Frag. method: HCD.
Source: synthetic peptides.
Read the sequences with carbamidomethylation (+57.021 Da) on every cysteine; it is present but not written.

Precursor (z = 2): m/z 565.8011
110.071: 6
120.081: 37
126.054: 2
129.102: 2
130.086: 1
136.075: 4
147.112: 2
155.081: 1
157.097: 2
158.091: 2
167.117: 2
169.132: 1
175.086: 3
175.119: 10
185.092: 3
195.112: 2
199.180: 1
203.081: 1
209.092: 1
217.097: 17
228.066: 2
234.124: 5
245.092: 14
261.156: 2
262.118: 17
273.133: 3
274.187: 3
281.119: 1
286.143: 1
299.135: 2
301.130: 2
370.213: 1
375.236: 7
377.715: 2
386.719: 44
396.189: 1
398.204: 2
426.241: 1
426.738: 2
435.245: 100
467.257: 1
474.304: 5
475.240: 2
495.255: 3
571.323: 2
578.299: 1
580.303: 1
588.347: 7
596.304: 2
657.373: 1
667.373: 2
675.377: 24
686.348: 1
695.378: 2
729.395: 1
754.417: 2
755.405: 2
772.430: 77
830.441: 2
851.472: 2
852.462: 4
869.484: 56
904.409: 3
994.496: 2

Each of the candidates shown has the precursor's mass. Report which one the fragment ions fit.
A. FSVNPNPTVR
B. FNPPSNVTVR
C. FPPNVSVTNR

B

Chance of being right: 0.99
Peaks accounted for:
y8(2+)	435.25
y7	772.43
y8	869.48
y7(2+)	386.72
immonium F	120.08
y6	675.38
b2	262.12
b2-NH3	245.09
y1	175.12
y5	588.35
y3	375.24
y4	474.30
a2	234.12
y8-NH3	852.46
internal PS	185.09
internal PPSNV	495.26
y2	274.19
internal PP	195.11
y7-NH3	755.41
internal PSNV	398.20
y7-H2O	754.42
internal PP-CO	167.12
y1-NH3	158.09
internal PSN	299.14
y8-H2O	851.47
internal PS-CO	157.10
y7-H2O(2+)	377.72
internal PPSNVT	596.30
y5-NH3	571.32
internal NPPS	396.19
y6-H2O	657.37
y8-H2O(2+)	426.24